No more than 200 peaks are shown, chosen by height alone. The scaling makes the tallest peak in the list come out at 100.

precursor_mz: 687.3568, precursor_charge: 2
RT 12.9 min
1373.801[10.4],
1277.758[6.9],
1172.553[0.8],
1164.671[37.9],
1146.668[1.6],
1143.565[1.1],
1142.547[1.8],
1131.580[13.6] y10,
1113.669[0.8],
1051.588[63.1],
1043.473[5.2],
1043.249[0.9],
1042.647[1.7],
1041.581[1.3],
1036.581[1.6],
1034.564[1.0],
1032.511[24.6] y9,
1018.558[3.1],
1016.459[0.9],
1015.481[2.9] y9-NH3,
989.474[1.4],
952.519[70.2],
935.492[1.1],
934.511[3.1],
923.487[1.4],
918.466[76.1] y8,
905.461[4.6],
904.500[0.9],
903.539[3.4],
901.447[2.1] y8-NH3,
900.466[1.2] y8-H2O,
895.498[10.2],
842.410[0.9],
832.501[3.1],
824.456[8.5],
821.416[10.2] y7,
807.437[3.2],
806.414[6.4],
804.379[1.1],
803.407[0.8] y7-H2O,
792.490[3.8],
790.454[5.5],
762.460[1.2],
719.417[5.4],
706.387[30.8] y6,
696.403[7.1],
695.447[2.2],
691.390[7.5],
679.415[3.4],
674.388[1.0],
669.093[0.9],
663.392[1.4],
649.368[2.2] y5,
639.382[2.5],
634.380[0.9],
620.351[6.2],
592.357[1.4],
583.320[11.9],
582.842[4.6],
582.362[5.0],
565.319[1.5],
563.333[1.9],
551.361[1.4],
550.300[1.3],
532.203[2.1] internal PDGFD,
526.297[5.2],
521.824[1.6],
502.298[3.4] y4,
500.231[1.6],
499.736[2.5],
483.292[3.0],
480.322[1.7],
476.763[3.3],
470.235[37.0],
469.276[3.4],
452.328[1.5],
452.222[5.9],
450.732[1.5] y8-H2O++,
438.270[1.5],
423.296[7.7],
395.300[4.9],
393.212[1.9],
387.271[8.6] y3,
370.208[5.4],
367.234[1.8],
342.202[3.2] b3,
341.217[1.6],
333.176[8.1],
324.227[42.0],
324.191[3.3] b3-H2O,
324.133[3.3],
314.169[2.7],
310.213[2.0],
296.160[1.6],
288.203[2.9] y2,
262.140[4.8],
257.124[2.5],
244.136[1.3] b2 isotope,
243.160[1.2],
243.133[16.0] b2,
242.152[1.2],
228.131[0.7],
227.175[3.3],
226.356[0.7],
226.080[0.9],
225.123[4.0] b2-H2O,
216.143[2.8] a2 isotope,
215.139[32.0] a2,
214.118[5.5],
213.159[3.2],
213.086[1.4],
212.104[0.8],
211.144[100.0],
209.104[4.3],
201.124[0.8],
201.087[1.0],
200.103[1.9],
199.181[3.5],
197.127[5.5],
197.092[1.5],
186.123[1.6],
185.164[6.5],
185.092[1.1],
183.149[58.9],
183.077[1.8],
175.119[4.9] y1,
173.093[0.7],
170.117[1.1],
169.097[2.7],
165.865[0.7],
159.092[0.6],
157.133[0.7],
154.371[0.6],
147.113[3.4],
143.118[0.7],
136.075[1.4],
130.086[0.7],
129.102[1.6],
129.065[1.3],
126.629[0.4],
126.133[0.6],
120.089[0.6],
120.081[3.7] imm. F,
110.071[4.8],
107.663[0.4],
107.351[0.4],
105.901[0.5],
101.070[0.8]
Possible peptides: {"EIVNPDGFDVLR": 0.99}
Backbone bonds with an ion: 10 of 11 | Order not fixed by the main ion series: E1-I2

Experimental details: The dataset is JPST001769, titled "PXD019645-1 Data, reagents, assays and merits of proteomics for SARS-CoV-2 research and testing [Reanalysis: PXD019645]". Digestion was done with trypsin. These spectra were measured on Orbitrap Fusion Lumos.